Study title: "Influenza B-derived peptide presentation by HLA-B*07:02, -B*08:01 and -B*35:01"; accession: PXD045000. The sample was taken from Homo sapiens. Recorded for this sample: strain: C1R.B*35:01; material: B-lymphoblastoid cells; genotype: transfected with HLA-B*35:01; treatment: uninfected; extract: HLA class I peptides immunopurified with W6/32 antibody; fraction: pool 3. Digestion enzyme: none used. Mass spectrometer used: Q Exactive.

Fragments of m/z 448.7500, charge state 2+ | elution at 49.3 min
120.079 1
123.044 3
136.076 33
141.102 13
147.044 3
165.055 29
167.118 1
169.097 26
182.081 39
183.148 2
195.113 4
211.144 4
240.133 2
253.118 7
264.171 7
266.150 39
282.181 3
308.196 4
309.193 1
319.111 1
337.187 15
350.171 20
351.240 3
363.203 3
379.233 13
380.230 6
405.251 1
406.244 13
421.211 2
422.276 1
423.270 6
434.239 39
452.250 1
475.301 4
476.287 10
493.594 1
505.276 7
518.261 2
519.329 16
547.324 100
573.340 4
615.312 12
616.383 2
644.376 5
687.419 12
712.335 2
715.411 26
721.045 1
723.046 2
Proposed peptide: APLPPAPAY, 0.99
Modifications: none; Elemental formula: C44H65N9O11; Precursor error: +5.7 ppm; Matched intensity: 85%; Backbone bonds with an ion: 7 of 8; Measured neutral mass: 895.485 Da
Explained peaks:
mz,ion
136.08,imm. Y
141.10,a2
167.12,int PP-CO
169.10,b2
182.08,y1
183.15,int PL-CO
195.11,int PP
211.14,int PL
240.13,int APA
253.12,y2
264.17,b3-H2O
266.15,int PPA
282.18,b3
308.20,int PLP
337.19,int PAPA
350.17,y3
351.24,a4
363.20,int PPAP
379.23,b4
405.25,int PLPP
421.21,y4
434.24,int PPAPA
476.29,b5
518.26,y5
519.33,a6
547.32,b6
573.34,int PLPPAP
615.31,y6
616.38,a7
644.38,b7
687.42,a8
715.41,b8